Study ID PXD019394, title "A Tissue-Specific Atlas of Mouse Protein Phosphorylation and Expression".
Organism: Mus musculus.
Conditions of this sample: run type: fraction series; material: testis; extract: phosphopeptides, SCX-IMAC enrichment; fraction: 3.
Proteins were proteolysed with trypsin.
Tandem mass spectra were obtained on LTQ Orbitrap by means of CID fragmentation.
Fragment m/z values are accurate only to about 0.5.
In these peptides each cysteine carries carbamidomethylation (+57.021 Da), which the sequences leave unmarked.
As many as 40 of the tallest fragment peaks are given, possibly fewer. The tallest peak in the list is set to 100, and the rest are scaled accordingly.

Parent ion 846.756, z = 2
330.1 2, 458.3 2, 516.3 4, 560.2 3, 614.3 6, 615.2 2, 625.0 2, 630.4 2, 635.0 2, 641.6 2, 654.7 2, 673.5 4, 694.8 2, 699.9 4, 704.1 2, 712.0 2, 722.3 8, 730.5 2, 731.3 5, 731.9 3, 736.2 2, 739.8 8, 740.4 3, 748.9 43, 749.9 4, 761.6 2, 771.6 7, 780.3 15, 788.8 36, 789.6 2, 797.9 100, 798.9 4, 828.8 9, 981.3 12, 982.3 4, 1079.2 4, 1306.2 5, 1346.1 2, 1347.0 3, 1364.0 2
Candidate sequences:
#1 VATDARS[+79.9663]AES[+79.9663]S[+79.9663]EDD (confidence 95%)
Chemical formula: C55H92N17O38P3
Matched intensity: 45%
Bonds covered: 4 of 13
From protein: NKAP domain containing 1 (Nkapd1, E9PUQ3)
Position in protein: 279-292
Protein's organism: Mus musculus
Matched peaks:
  712.0 y5
  731.3 b13-H3PO4^2
  780.3 b13^2
  797.9 parent-H3PO4^2
  981.3 b9
  982.3 b9+i
  1079.2 y8
  1306.2 y10